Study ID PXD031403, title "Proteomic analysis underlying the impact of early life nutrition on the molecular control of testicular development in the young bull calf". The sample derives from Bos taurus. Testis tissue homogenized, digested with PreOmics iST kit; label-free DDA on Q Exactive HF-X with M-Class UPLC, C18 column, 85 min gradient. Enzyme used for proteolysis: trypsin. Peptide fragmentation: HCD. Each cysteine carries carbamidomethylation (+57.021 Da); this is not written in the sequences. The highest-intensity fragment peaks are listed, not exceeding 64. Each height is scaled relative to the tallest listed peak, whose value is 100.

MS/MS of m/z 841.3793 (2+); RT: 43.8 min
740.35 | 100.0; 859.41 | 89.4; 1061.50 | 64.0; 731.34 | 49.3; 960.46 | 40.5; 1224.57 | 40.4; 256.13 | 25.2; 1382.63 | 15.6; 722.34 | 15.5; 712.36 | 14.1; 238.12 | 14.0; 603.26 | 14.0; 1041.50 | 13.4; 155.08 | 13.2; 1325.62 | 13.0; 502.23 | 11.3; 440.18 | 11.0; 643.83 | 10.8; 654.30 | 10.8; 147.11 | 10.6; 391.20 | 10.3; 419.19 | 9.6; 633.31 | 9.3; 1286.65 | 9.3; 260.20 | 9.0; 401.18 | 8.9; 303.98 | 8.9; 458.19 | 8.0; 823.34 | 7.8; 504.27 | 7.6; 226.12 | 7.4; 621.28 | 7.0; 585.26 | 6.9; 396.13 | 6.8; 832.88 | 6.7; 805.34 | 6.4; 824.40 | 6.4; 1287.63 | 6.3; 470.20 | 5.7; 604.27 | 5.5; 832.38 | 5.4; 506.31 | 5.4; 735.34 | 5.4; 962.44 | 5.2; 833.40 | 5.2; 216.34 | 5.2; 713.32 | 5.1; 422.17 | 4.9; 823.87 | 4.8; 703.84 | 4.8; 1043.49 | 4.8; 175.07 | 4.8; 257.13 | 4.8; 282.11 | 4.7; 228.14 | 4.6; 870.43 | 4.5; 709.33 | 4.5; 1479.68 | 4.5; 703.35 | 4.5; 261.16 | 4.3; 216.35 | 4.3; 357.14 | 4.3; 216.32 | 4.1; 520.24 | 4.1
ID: DSPGTYTTPEEDELK
Confidence: 0.99
Mods: none
Molecular formula: C71H108N16O31
Matched intensity: 70%
Backbone bonds with an ion: 11 of 14
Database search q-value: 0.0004
Fragment ions: 740.35 y13++ | 859.41 y7+ | 1061.50 y9+ | 731.34 y13-H2O++ | 960.46 y8+ | 1224.57 y10+ | 256.13 internal PGT | 1382.63 y12+ | 238.12 internal PGT-H2O | 155.08 internal PG | 1325.62 y11+ | 440.18 b5-H2O+ | 654.30 y11-H2O++ | 147.11 y1+ | 419.19 internal PGTY | 633.31 y5+ | 260.20 y2+ | 458.19 b5+ | 823.34 b8+ | 504.27 y4+ | 805.34 b8-H2O+ | 604.27 y10-NH3++ | 1043.49 y9-H2O+ | 175.07 a2+ | 282.11 b3-H2O+ | 1479.68 y13+ | 357.14 b4+ | 520.24 internal PGTYT